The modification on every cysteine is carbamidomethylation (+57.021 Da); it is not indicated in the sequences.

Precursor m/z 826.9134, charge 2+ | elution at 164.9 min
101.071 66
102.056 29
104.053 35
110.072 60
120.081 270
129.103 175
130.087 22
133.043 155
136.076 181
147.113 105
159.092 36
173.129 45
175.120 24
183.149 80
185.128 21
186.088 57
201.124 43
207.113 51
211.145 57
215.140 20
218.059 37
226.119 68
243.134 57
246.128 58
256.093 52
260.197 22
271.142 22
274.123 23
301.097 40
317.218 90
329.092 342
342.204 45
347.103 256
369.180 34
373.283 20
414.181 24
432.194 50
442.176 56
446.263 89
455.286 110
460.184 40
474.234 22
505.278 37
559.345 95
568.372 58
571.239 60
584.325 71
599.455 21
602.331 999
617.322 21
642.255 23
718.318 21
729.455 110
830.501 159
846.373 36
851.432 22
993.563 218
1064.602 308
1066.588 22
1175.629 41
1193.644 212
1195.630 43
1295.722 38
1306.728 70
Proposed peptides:
1. EGCLEAYTGIIQ[Deamidated]GLK, probability 0.99
Calculated mass: 1651.8127 Da | Precursor error: -0.3 ppm | Bond coverage: 11 of 14 | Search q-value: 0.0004
Annotated peaks:
m/z 102.06: a1
m/z 129.10: y1-H2O
m/z 130.09: y1-NH3
m/z 133.04: imm C(cam)
m/z 136.08: imm Y
m/z 147.11: y1
m/z 215.14: LE-CO internal
m/z 218.06: GC internal
m/z 243.13: LE internal
m/z 246.13: CL-CO internal
m/z 260.20: y2
m/z 274.12: CL internal
m/z 317.22: y3
m/z 329.09: b3-H2O
m/z 347.10: b3
m/z 432.19: a4
m/z 442.18: b4-H2O
m/z 446.26: y4
m/z 460.18: b4
m/z 559.35: y5
m/z 642.26: b6-H2O
m/z 729.46: y7
m/z 830.50: y8
m/z 993.56: y9
m/z 1064.60: y10
m/z 1175.63: y11-H2O
m/z 1193.64: y11
m/z 1306.73: y12

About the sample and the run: Cleaved with trypsin. Note that the data were acquired on Q Exactive with HCD fragmentation.